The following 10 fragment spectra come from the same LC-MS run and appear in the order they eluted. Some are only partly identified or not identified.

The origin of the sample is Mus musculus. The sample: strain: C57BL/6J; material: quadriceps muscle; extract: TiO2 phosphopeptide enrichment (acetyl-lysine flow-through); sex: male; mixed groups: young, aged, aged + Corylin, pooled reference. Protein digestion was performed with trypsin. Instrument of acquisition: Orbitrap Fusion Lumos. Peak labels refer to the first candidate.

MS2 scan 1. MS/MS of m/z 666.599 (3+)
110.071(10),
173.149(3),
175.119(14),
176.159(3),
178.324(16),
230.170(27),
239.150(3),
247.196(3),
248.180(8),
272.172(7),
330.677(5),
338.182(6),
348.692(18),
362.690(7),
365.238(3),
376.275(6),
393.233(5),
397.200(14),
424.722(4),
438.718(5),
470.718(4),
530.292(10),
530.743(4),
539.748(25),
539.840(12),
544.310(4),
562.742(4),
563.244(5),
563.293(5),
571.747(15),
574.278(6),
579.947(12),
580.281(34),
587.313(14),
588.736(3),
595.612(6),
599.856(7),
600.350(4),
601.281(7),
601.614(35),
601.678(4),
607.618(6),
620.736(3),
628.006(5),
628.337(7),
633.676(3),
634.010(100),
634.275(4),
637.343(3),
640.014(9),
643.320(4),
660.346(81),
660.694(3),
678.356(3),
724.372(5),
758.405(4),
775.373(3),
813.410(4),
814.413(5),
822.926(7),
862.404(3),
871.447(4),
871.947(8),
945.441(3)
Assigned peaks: imm. H (110.071) | y1 (175.119) | cleaved tag (230.170) | y6-H3PO4 2+ (330.677) | y2 (338.182) | b4 2+ (362.690) | a1 (365.238) | b1 (393.233) | b5-H3PO4 2+ (397.200) | b6-H3PO4 2+ (470.718) | b2 (530.292) | y5-H3PO4 (563.293) | b8-H3PO4 2+ (571.747) | b3 (587.313) | b8 2+ (620.736) | y6-H3PO4 (660.346) | b4 (724.372) | y7-H3PO4 (775.373) | y8-H3PO4 (862.404)
Rank 1: (tmt)-YHGHS(ph)M(ox)SDPGVS(ph)YR - 99%
Calculated monoisotopic mass: 1996.7743 Da | Order not fixed by the main ion series: S5-D8, P9-S12

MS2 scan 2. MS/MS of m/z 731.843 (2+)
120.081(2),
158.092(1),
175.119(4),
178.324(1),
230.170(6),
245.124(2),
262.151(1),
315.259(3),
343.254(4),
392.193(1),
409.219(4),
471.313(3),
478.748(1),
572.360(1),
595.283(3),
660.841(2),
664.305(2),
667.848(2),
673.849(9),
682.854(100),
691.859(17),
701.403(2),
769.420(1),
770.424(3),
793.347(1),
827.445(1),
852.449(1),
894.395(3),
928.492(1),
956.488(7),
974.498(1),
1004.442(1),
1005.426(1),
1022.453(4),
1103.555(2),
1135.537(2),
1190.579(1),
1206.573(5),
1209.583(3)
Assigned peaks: imm. F (120.081) | y1-NH3 (158.092) | y1 (175.119) | cleaved tag (230.170) | y2-NH3 (245.124) | y2 (262.151) | a1 (315.259) | b1 (343.254) | y3-NH3 (392.193) | y3 (409.219) | b2 (471.313) | b3 (572.360) | y5 (595.283) | y6-H3PO4 (664.305) | precursor-H3PO4 2+ (682.854) | b4 (701.403) | b5-H3PO4 (770.424) | y7-H3PO4 (793.347) | b6-H3PO4 (827.445) | y8-H3PO4 (894.395) | b7-H3PO4 (956.488) | y9-H3PO4 (1022.453) | b8-H3PO4 (1103.555) | b9-H3PO4 (1190.579)
Rank 1: (tmt)-LQTES(ph)GEFSR - 99%
Calculated monoisotopic mass: 1461.6704 Da | Order not fixed by the main ion series: G6-E7

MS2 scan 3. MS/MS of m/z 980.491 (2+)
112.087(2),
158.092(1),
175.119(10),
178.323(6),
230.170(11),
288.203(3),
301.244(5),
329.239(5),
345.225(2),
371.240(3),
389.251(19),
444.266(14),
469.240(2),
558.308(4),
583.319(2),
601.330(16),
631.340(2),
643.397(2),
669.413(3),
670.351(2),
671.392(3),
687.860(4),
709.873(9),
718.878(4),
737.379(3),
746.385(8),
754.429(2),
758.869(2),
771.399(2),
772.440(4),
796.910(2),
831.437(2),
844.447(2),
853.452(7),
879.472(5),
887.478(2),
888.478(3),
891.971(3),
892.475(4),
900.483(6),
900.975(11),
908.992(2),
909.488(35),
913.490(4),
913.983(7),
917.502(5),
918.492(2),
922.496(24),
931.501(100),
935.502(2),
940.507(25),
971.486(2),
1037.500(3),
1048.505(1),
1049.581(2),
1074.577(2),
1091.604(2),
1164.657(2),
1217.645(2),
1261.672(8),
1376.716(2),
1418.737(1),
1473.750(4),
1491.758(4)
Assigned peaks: imm. R-NH3 (112.087) | y1-NH3 (158.092) | y1 (175.119) | cleaved tag (230.170) | y2 (288.203) | a1 (301.244) | b1 (329.239) | y3-H2O (371.240) | y3 (389.251) | b2 (444.266) | b3 (558.308) | y5-H2O (583.319) | y5 (601.330) | b9-H3PO4 2+ (631.340) | a4 (643.397) | y6-H3PO4 (670.351) | b4 (671.392) | y12-H3PO4 2+ (709.873) | b11-H3PO4 2+ (737.379) | b5-H2O (754.429) | y7-H3PO4 (771.399) | b5 (772.440) | b13-H3PO4 2+ (844.447) | precursor-H3PO4 2+ (931.501) | b6 (935.502) | precursor-H2O 2+ (971.486) | b7-NH3 (1074.577) | b7 (1091.604) | b9-H3PO4 (1261.672) | y12-H3PO4 (1418.737) | b11-H3PO4 (1473.750)
Rank 1: (tmt)-VDNLTYRTS(ph)PDTLR - 98%
Calculated monoisotopic mass: 1958.9666 Da | Order not fixed by the main ion series: T8-S9, P10-D11

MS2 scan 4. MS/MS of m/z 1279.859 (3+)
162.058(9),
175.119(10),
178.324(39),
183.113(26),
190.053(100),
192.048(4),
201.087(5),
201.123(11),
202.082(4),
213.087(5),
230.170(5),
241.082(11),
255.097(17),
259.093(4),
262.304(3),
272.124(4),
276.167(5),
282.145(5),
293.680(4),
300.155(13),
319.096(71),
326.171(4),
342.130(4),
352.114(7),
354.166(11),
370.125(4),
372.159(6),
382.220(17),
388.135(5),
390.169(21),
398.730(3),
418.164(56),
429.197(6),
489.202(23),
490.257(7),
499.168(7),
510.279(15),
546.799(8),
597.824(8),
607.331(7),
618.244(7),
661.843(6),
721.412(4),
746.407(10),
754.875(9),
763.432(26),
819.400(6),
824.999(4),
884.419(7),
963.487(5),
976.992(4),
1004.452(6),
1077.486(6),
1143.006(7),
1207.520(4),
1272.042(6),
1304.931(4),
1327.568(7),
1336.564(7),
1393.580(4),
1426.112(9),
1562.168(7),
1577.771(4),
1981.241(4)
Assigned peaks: a1 (162.058) | y1 (175.119) | int IS-H2O (183.113) | b1 (190.053) | int AE (201.087) | int IS (201.123) | int EE-H2O (241.082) | b2-CH4SO (255.097) | int EE (259.093) | int AEA (272.124) | y2 (276.167) | int EVA-H2O (282.145) | int EVA (300.155) | b2 (319.096) | b3-CH4SO (354.166) | int EEE-H2O (370.125) | y6 2+ (382.220) | int EEE (388.135) | a3 (390.169) | b3 (418.164) | int EVAE (429.197) | b4 (489.202) | y8 2+ (490.257) | y4 (510.279) | y9 2+ (546.799) | b5 (618.244) | y11 2+ (661.843) | y6-NH3 (746.407) | y13 2+ (754.875) | y6 (763.432) | y14 2+ (819.400) | y17-NH3 2+ (1004.452) | y18 2+ (1077.486) | y24-NH3 2+ (1426.112)
Rank 1: (ac)-M(ox)EVAEANS(ph)PTEEEEEEEEEGEETISEPRPHTR - 80%; else (ac)-M(ox)EVAEANSPT(ph)EEEEEEEEEGEETISEPRPHTR - 10%

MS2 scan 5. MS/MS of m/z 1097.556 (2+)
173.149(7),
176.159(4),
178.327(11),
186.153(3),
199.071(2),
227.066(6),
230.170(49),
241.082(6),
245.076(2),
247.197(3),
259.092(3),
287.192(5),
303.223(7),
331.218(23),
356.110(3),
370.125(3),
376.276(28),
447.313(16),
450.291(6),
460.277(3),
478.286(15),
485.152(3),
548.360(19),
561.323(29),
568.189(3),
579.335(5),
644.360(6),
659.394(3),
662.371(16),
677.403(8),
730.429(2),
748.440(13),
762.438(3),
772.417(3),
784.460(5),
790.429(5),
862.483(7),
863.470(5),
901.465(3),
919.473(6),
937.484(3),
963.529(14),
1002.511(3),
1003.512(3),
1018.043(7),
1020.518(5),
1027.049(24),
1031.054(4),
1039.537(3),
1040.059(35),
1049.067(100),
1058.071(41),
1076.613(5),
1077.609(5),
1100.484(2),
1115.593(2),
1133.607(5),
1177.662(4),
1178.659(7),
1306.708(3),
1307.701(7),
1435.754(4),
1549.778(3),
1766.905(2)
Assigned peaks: cleaved tag (230.170) | a1 (303.223) | b1 (331.218) | y1 (376.276) | y2 (447.313) | a2 (450.291) | b2-H2O (460.277) | b2 (478.286) | y3 (548.360) | b3-H2O (561.323) | b3 (579.335) | y4-H2O (659.394) | b4-H3PO4 (662.371) | y4 (677.403) | y5-H2O (730.429) | y5 (748.440) | b5-H3PO4 (790.429) | y6 (862.483) | b6-H3PO4 (919.473) | y7 (963.529) | b7-H3PO4 (1020.518) | y8 (1076.613) | y8 iso1 (1077.609) | b7-H2O (1100.484) | b8-H3PO4 (1133.607) | y9 (1177.662) | y10 (1306.708)
Rank 1: (tmt)-TFTT(ph)QETITNAETAK(tmt) - 95%; else (tmt)-TFT(ph)TQETITNAETAK(tmt) - 5%
Calculated monoisotopic mass: 2193.0972 Da | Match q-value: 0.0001 | Order not fixed by the main ion series: T4-Q5

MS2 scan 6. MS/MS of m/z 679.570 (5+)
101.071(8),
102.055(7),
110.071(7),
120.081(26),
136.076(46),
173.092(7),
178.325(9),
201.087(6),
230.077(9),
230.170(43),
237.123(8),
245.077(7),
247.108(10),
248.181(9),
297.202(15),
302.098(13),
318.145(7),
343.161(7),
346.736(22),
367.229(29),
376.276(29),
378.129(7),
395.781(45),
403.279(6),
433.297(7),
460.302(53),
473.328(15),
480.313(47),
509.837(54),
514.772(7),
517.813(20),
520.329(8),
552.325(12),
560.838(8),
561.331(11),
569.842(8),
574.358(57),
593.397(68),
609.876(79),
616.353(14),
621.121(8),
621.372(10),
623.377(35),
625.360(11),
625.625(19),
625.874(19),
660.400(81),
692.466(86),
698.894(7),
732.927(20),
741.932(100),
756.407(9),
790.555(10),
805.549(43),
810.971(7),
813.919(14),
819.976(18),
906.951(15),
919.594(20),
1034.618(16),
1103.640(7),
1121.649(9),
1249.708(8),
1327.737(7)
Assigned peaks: imm. Q (101.071) | imm. E (102.055) | imm. H (110.071) | imm. F (120.081) | imm. Y (136.076) | int TA (173.092) | int AE (201.087) | int ND (230.077) | cleaved tag (230.170) | int DE (245.077) | b3 2+ (297.202) | int DEG (302.098) | int IND (343.161) | b4 2+ (346.736) | b1 (367.229) | y1 (376.276) | int FDD (378.129) | y3 2+ (395.781) | b5 2+ (403.279) | b6 2+ (460.302) | b2 (480.313) | y5 2+ (509.837) | b7 2+ (517.813) | b8-H2O 2+ (552.325) | b8 2+ (561.331) | y6 2+ (574.358) | b3 (593.397) | y7 2+ (609.876) | b9-H2O 2+ (616.353) | b9 2+ (625.360) | y8 2+ (660.400) | b4 (692.466) | b10 2+ (698.894) | y9-H2O 2+ (732.927) | y9 2+ (741.932) | b11 2+ (756.407) | y3 (790.555) | b5 (805.549) | y11-H2O 2+ (810.971) | b12 2+ (813.919) | y11 2+ (819.976) | b14 2+ (906.951) | b6 (919.594) | b7 (1034.618) | b8-H2O (1103.640) | b8 (1121.649) | b9 (1249.708)
Rank 1: (tmt)-HILVINDSQFDDEGVYTAEVEGK(tmt)K(tmt) - 99%
Calculated monoisotopic mass: 3392.8072 Da | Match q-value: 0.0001 | Order not fixed by the main ion series: V20-E21, G22-K23

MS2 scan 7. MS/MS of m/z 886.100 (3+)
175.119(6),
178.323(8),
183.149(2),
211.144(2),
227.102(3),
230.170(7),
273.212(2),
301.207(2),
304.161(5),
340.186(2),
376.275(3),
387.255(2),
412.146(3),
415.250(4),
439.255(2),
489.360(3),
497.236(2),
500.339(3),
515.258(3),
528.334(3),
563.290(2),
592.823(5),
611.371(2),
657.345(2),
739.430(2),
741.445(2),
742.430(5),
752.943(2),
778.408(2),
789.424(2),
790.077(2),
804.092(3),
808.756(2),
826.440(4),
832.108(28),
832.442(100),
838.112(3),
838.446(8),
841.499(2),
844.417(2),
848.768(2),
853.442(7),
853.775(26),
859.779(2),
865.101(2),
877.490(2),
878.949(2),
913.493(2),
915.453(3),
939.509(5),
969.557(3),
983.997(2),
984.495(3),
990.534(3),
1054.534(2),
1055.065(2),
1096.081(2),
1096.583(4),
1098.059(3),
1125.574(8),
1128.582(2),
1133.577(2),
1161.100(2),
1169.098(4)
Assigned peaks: y1 (175.119) | cleaved tag (230.170) | a1 (273.212) | b1 (301.207) | y2 (304.161) | a2 (387.255) | b2 (415.250) | a3 (500.339) | y4-H3PO4 (515.258) | b3 (528.334) | y10-H3PO4 2+ (592.823) | b4-CH4SO (611.371) | y11-H3PO4 2+ (657.345) | b5-CH4SO (739.430) | y13-H3PO4 2+ (778.408) | y7-H3PO4 (844.417) | precursor-H3PO4 3+ (853.442) | y8-H3PO4 (915.453) | b7-CH4SO (939.509)
Rank 1: (tmt)-ANLM(ox)QAEIEELRASLEQT(ph)ER - 75%; else (tmt)-ANLM(ox)QAEIEELRAS(ph)LEQTER - 25%

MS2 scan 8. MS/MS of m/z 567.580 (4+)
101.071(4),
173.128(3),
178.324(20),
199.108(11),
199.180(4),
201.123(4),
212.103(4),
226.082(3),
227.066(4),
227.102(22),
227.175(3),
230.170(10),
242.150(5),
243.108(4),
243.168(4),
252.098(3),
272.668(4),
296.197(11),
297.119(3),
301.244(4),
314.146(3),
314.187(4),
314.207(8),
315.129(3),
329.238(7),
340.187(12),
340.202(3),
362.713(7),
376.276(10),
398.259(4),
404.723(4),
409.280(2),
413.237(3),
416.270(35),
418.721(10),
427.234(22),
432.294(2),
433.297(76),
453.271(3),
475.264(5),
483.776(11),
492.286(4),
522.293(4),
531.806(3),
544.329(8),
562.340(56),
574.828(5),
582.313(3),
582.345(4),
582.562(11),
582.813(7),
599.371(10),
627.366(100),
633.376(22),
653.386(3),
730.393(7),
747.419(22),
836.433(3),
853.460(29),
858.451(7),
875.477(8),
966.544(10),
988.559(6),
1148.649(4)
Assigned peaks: imm. Q (101.071) | int LS-CO (173.128) | int PE-CO (199.108) | int LL-CO (199.180) | int LS (201.123) | int PN (212.103) | int PE (227.102) | int LL (227.175) | cleaved tag (230.170) | int LQ (242.150) | int QN (243.108) | y3-H2O 2+ (272.668) | int LLS-H2O (296.197) | int NAE-H2O (297.119) | a1 (301.244) | int QNA (314.146) | int LLS (314.207) | int NAE (315.129) | b1 (329.238) | int PEL (340.187) | y1 (376.276) | b2-H2O (398.259) | b2 (416.270) | y2 (433.297) | int PELL (453.271) | y3-H2O (544.329) | y3 (562.340) | a4 (599.371) | b4 (627.366) | y4 (633.376) | int PELLSL (653.386) | y5-NH3 (730.393) | y5 (747.419) | b6-NH3 (836.433) | b6 (853.460) | y6-NH3 (858.451) | y6 (875.477) | b7 (966.544) | y7 (988.559) | b9-H2O (1148.649)
Rank 1: (tmt)-VSPNPELLSLLQNAEGK(tmt) - 99%
Calculated monoisotopic mass: 2266.2938 Da | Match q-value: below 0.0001 | Order not fixed by the main ion series: P3-N4, P5-E6, L8-L10

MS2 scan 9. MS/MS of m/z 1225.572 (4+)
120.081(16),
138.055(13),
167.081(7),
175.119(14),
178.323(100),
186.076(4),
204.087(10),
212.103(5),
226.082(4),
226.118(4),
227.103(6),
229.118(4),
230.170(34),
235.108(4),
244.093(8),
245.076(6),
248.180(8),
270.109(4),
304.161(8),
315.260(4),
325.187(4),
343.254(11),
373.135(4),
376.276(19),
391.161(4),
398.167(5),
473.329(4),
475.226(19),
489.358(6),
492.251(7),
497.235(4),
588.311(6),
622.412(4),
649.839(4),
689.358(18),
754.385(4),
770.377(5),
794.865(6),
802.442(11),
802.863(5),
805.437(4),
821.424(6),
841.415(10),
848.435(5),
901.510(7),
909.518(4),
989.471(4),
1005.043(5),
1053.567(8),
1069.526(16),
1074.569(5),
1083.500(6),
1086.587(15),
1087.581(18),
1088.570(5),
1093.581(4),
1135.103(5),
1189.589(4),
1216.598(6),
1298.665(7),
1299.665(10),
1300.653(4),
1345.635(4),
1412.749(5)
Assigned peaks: imm. F (120.081) | y1 (175.119) | cleaved tag (230.170) | int PDG (270.109) | y2 (304.161) | a1 (315.260) | b1 (343.254) | int PDGQ (398.167) | y4 (475.226) | b2 (492.251) | int PDGQV (497.235) | y5 (588.311) | y12 2+ (649.839) | y6 (689.358) | b4 (754.385) | y7 (802.442) | y8 (901.510) | y10 (1086.587) | y10 iso1 (1087.581) | y12 (1298.665) | y12 iso1 (1299.665)
Rank 1: (tmt)-LC(mmts)YVALDFEQEMATAAS(ph)SSSLEK(tmt)GY(ph)ELPDGQVITIGNER - 5%; else (tmt)-LC(mmts)YVALDFEQEMATAASS(ph)SSLEK(tmt)GY(ph)ELPDGQVITIGNER - 5%; else (tmt)-LC(mmts)YVALDFEQEMATAASSS(ph)SLEK(tmt)GY(ph)ELPDGQVITIGNER - 5%; else (tmt)-LC(mmts)YVALDFEQEMATAASSSS(ph)LEK(tmt)GY(ph)ELPDGQVITIGNER - 5%

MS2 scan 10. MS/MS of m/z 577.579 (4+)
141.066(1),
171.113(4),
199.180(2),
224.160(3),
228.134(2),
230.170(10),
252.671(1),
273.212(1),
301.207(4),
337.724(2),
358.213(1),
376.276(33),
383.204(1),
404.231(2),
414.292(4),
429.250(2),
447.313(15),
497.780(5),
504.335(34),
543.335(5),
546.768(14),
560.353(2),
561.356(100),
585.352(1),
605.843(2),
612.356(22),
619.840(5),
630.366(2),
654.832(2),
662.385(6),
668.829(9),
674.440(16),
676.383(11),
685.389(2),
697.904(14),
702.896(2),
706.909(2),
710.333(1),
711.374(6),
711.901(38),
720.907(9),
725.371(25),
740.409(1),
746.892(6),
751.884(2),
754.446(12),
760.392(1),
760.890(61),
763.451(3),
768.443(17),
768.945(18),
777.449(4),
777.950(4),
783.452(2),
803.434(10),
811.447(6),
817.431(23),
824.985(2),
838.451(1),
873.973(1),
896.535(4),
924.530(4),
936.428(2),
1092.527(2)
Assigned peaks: int LG (171.113) | y2 2+ (224.160) | int LGG (228.134) | cleaved tag (230.170) | y3 2+ (252.671) | a1 (273.212) | b1 (301.207) | y5 2+ (337.724) | int PFL (358.213) | y1 (376.276) | int PER (383.204) | b2 (414.292) | int PFLA (429.250) | y2 (447.313) | b7-H3PO4 2+ (497.780) | y3 (504.335) | b3 (543.335) | b7 2+ (546.768) | y4 (561.356) | b4-H3PO4 (612.356) | b9-H3PO4 2+ (619.840) | b9 2+ (668.829) | y5 (674.440) | b10-H3PO4 2+ (676.383) | b4 (710.333) | b11-H3PO4 2+ (711.901) | b10 2+ (725.371) | int PERPFL (740.409) | b11-H2O 2+ (751.884) | b11 2+ (760.890) | b12-H3PO4 2+ (768.443) | b12-H3PO4 2+ iso1 (768.945) | b12 2+ (817.431) | b13-H3PO4 2+ (824.985) | b6-H3PO4 (838.451) | b13 2+ (873.973) | b6 (936.428) | b7 (1092.527)
Rank 1: (tmt)-ALES(ph)PERPFLAILGGAK(tmt) - 99%
Calculated monoisotopic mass: 2306.2805 Da | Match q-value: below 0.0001 | Order not fixed by the main ion series: P5-E6, P8-F9